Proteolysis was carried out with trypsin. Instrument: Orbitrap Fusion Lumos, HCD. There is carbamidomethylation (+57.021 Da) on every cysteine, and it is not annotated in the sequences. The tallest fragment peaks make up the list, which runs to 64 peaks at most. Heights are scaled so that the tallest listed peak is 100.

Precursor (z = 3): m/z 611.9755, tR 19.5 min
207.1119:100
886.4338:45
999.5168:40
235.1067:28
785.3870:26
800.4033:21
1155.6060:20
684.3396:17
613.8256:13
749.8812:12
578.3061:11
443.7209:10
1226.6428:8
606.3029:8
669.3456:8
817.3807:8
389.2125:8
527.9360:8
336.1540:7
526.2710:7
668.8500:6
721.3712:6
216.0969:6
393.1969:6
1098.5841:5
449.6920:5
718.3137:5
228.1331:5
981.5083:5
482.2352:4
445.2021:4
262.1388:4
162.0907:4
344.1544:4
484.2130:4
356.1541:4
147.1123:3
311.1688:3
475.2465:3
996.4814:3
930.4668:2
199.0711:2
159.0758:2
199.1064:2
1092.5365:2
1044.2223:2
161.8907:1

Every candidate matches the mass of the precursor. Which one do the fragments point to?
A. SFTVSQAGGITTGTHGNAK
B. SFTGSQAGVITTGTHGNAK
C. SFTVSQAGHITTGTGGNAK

Option B. The b and y ions that match come to 13 for A, 19 for B and 6 for C.

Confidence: very strong
Fragment matches: y1 147.1123; y4 389.2125; y5 526.2710; y7 684.3396; y8 785.3870; y8²⁺ 393.1969; y9 886.4338; y9²⁺ 443.7209; y10 999.5168; y11 1098.5841; y12 1155.6060; y12²⁺ 578.3061; y13 1226.6428; y13²⁺ 613.8256; y15²⁺ 721.3712; y16²⁺ 749.8812; y17²⁺ 800.4033; b2 235.1067; b3 336.1540; y10-H2O 981.5083; y14-H2O²⁺ 668.8500; y14-NH3²⁺ 669.3456; b8-H2O 718.3137; b9-H2O 817.3807; b10-H2O 930.4668; a2 207.1119; int. TG 159.0758; int. SQ 216.0969; int. AGV 228.1331; int. GSQA 344.1544